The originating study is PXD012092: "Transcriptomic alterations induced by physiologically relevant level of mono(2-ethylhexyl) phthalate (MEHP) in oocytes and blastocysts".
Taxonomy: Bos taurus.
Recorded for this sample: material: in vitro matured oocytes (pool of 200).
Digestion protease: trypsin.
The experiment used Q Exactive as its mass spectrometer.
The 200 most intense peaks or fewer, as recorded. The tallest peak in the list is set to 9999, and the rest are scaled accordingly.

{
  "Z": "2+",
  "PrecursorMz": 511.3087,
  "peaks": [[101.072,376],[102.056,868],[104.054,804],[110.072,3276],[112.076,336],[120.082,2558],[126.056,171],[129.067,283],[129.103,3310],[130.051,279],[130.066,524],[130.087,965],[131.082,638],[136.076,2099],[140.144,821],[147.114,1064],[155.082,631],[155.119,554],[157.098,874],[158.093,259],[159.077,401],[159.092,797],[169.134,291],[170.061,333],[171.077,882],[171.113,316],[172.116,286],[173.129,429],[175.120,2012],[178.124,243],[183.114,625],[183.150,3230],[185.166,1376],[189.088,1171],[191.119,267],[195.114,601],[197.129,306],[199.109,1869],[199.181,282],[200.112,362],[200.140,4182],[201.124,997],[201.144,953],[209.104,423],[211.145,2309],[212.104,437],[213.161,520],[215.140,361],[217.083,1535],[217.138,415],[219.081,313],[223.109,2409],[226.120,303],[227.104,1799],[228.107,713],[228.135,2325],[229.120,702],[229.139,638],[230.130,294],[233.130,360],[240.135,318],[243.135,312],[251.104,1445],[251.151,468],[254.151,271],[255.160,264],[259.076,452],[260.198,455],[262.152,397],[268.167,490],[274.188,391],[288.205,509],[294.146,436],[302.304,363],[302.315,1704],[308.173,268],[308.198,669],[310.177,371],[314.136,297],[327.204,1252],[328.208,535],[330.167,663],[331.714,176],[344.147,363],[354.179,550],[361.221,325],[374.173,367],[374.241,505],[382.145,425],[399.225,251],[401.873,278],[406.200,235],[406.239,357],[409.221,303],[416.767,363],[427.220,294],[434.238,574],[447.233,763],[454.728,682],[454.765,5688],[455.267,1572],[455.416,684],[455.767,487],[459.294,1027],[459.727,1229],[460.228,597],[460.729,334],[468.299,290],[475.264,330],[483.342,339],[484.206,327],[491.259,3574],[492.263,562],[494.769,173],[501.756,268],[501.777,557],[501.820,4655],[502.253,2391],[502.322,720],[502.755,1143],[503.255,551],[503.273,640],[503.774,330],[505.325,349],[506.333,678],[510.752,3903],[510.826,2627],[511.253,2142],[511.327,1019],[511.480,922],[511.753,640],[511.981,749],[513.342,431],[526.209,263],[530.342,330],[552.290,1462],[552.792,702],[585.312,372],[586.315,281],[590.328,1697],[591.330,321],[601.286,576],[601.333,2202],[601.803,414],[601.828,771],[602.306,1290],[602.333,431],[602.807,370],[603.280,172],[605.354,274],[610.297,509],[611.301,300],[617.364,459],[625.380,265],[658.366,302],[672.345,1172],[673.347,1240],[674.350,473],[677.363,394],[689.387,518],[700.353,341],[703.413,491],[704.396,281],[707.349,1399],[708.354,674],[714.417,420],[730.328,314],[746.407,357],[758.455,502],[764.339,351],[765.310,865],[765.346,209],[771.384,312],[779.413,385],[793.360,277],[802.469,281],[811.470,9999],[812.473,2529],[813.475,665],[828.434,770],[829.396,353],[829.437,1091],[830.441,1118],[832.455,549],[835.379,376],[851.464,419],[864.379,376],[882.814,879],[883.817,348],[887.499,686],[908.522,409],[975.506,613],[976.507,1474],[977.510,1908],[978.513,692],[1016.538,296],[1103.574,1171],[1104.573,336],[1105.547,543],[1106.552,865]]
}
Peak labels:
* 175.12 = y1
* 601.33 = y5
* 714.42 = y6
* 811.47 = y7
* 406.24 = y7++
* 908.52 = y8
* 454.77 = y8++
* 211.15 = b2
* 308.20 = b3
* 158.09 = y1-NH3
* 183.15 = a2
* 330.17 = internal-TVE
* 427.22 = internal-PTVE
* 102.06 = imm. E
* 455.27 = y8++ iso1
* 455.77 = y8++ iso2
* 812.47 = y7 iso1
* 813.48 = y7 iso2
Ranking: {"LPPLPTVER": 0.98}
Calculated mass: 1020.5968 Da
Mass error: +5.9 ppm
Intensity explained: 20%
Backbone bonds with an ion: 5 of 8
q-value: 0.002
Protein match: Double-stranded RNA-binding protein Staufen homolog 1 (STAU1, A0AAA9S8L6)
Residues: 346-354
Organism: Bos taurus
Residues whose order the peaks leave open: P5-E8